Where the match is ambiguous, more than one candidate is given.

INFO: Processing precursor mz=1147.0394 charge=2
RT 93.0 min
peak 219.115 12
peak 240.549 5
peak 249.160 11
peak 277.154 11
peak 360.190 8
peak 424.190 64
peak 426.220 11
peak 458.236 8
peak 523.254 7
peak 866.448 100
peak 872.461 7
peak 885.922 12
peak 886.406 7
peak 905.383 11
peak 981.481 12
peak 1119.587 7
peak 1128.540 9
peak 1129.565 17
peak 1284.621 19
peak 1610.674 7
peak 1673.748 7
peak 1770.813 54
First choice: YIM(ox)VPSGNMGVFDPTEIHNR [90%]
Mods: oxidation on M3; Elemental formula: C100H153N27O31S2; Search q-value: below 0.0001; Protein match: Protein cornichon homolog 4 (CNIH4, Q9P003); Protein's organism: Homo sapiens; Order not shown by the fragments: Y1-I2, S6-M9, G10-V11, P14-I17, H18-R20
Fragment assignments:
  866.448 y7
  424.190 b3
  1770.813 y16
  1284.621 y11
  981.481 y8
  885.922 y16++
  249.160 a2
  277.154 b2
  426.220 y3
  1128.540 y9
  360.190 b3-CH4SO
  1673.748 y15
  523.254 b4

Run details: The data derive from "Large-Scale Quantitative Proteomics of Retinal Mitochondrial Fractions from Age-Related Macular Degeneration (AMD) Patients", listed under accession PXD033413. The sample comes from Homo sapiens. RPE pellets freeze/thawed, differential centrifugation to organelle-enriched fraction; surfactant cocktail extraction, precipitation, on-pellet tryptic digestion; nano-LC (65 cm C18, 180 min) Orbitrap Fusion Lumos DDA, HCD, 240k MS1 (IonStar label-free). The digesting enzyme was trypsin. Instrument used: Orbitrap Fusion Lumos.